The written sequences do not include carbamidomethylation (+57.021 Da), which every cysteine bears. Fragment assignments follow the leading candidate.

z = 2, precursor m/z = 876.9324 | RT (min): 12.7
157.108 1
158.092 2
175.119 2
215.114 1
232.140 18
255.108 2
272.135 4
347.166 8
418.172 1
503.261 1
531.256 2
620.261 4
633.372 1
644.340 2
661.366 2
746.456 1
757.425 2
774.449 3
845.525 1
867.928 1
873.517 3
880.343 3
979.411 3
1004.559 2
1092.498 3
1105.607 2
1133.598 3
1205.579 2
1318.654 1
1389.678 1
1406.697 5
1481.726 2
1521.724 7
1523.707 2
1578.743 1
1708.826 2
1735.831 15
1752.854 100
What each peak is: 175.12 -> y1, 232.14 -> y2, 347.17 -> y3, 620.26 -> y6, 880.34 -> y8, 979.41 -> y9, 1092.50 -> y10, 1205.58 -> y11, 1318.65 -> y12, 1481.73 -> y13, 272.14 -> b2, 661.37 -> b5, 774.45 -> b6, 873.52 -> b7, 1004.56 -> b8, 1133.60 -> b9, 1406.70 -> b12, 1521.72 -> b13, 1578.74 -> b14, 157.11 -> y1-H2O, 158.09 -> y1-NH3, 215.11 -> y2-NH3, 255.11 -> b2-NH3, 418.17 -> b3-NH3, 531.26 -> b4-NH3, 644.34 -> b5-NH3, 757.43 -> b6-NH3, 1389.68 -> b12-NH3, 633.37 -> a5, 746.46 -> a6, 845.53 -> a7, 1105.61 -> a9, 867.93 -> parent-H2O++, 1752.85 -> parent
What it could be: {"RDYLLLVMEGTDDGR": "99%"}
Modified residues: none
Calculated mass: 1751.8512 Da
Mass error: -0.6 ppm
Backbone bonds with an ion: 11 of 14
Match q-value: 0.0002
Precursor neutral mass: 1751.850 Da
Stretches of unproven order: R1-D2, G10-D12

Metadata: Digestion protease: trypsin. Measured on Orbitrap Fusion Lumos.